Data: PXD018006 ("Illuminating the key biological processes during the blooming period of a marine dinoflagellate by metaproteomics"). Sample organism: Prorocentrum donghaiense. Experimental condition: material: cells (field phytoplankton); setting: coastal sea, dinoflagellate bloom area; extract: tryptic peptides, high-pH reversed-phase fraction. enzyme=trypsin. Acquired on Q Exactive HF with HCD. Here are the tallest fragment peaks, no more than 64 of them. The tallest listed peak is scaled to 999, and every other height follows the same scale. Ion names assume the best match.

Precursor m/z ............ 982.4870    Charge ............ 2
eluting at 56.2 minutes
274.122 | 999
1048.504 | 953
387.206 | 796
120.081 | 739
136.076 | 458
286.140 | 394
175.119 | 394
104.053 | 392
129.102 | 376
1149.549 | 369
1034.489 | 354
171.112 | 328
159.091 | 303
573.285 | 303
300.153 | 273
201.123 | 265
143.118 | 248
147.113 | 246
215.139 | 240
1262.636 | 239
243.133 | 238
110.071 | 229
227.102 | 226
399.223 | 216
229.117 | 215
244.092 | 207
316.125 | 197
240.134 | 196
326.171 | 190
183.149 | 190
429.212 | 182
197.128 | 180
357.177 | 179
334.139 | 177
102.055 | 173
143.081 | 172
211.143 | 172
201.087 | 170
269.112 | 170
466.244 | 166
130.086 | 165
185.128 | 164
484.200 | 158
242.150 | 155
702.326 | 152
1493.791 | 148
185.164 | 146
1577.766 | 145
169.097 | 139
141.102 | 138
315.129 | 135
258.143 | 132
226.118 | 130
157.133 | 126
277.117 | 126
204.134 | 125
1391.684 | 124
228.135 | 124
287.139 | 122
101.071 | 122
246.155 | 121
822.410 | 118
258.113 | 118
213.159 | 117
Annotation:
102.06 → imm(E)
104.05 → imm(M)
136.08 → imm(Y)
143.08 → b1
159.09 → imm(W)
175.12 → y1
228.14 → int. AVG
246.16 → y2
274.12 → b2
300.15 → int. EAV
357.18 → int. GEAV
387.21 → b3
429.21 → int. IWE
466.24 → y4
484.20 → int. PEGEA
573.29 → b4
702.33 → b5
822.41 → y8
1048.50 → y10
1149.55 → y11
1262.64 → y12
1391.68 → y13
1577.77 → y14
Best hit: (carb)-VMIWELTPEGEAVGYAR (fairly confident)
PTMs: carbamylation on the N-terminus | Molecular formula: C88H134N22O27S | Protein match: Guanine nucleotide-binding protein subunit beta-like protein (PCOR1329_LOCUS7488, A0ABN9Q397) | Protein positions: 67-83 | Measured neutral mass: 1962.959 Da | Residues the ladder does not order: P8-E9, G10-V13, G14-Y15